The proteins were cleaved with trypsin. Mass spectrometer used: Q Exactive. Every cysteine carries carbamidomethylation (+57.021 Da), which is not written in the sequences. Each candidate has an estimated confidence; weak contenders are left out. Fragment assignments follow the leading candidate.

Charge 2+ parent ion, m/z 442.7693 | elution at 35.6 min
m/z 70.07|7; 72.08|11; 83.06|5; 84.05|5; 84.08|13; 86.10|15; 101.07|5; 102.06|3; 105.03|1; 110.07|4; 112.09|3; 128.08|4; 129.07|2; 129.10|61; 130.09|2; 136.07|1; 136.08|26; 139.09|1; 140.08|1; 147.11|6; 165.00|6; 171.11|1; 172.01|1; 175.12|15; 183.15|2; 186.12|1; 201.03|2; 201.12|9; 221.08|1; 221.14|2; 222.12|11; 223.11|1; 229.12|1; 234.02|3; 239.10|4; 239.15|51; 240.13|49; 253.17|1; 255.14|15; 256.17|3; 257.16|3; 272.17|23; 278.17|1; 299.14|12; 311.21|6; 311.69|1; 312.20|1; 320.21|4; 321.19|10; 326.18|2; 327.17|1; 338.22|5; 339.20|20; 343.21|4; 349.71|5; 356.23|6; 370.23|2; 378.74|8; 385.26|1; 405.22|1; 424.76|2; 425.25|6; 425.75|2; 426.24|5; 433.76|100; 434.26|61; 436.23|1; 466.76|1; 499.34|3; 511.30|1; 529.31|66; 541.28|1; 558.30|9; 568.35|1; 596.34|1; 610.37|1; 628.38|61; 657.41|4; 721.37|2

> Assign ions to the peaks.
433.76,p-H2O^2
529.31,y5
628.38,y6
434.26,p-NH3^2
239.15,b2-H2O
240.13,b2-NH3
272.17,y2
339.20,b3-NH3
175.12,y1
86.10,immonium L/I
255.14,y2-NH3
84.08,immonium K-NH3
72.08,immonium V
378.74,y7^2
70.07,immonium P
356.23,b3
425.25,b4-H2O
101.07,a1
84.05,immonium Q-NH3
338.22,b3-H2O
426.24,b4-NH3
112.09,immonium R-NH3
257.16,b2
370.23,y7-NH3^2
596.34,b6-NH3
610.37,y6-H2O
511.30,y5-H2O
385.26,y3
171.11,internal-GI

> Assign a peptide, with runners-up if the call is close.
QKVSGIPR
Match probability: 0.99
Next best: none found